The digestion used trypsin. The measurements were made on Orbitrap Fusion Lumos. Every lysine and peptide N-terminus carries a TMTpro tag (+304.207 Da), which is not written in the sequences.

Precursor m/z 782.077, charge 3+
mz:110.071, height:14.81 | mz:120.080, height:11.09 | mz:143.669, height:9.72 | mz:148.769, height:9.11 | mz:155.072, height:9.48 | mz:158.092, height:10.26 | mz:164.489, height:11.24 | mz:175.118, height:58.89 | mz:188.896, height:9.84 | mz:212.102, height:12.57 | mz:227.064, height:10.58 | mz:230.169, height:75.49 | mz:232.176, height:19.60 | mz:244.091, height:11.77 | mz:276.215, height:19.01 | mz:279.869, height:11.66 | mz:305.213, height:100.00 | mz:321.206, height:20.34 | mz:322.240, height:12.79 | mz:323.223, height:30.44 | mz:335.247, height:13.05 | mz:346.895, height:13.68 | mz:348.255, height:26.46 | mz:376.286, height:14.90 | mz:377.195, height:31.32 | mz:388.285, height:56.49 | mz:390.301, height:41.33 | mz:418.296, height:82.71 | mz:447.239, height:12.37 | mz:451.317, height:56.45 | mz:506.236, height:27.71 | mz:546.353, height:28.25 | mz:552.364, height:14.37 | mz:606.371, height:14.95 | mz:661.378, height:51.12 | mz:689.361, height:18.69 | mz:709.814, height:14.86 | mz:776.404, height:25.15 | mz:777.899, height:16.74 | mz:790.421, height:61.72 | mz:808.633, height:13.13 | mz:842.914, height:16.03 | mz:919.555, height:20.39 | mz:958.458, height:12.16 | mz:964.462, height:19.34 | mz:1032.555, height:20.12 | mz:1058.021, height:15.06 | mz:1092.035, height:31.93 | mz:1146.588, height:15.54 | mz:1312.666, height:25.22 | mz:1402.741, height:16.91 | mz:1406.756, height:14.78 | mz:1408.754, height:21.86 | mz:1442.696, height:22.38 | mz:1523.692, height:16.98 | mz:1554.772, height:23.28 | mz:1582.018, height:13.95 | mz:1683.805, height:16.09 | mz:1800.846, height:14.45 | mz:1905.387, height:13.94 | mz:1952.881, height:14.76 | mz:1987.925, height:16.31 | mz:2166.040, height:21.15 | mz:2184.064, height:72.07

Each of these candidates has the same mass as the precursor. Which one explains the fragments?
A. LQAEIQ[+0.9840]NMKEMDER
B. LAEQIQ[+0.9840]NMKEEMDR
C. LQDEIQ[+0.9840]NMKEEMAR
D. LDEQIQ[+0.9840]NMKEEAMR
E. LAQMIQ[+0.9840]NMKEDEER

The answer is C.

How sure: 0.95
Peak annotations: 305.21 (whole tag) | 418.30 (b1) | 790.42 (b4) | 175.12 (y1) | 661.38 (b3) | 390.30 (a1) | 377.20 (y3) | 546.35 (b2) | 506.24 (y4) | 1312.67 (y8) | 776.40 (parent-NH3+++) | 1554.77 (y10) | 1032.56 (b6) | 777.90 (y10++) | 1683.81 (y11) | 1146.59 (b7) | 158.09 (y1-NH3)